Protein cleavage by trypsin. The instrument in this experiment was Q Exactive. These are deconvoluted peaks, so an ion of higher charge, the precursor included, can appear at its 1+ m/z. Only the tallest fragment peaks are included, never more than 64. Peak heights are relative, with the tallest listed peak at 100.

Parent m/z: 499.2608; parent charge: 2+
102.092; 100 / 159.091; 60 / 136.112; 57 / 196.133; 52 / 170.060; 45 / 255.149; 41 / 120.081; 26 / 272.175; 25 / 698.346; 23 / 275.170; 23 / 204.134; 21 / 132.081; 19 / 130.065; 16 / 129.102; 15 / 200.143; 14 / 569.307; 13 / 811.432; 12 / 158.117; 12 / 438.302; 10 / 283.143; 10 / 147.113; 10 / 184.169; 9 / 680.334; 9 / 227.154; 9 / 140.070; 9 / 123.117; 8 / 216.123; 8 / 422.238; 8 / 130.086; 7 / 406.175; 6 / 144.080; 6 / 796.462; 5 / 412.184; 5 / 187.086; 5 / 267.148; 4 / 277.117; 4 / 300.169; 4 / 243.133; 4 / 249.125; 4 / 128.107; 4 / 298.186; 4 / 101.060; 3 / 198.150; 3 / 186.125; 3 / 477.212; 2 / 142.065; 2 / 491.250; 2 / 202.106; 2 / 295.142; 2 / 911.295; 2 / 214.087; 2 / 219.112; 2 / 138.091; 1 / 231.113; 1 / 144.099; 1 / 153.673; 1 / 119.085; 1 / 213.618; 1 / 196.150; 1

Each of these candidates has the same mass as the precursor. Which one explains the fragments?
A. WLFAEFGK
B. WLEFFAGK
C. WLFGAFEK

Result: B, WLEFFAGK. The matched b and y ions number 5 for A, 8 for B and 4 for C.

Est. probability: 0.99
Explained peaks: 120.081: immonium F, 129.102: y1-H2O, 130.086: y1-NH3, 147.113: y1, 159.091: immonium W, 186.125: y2-H2O, 204.134: y2, 272.175: a2, 275.170: y3, 300.169: b2, 422.238: y4, 569.307: y5, 680.334: y6-H2O, 698.346: y6, 811.432: y7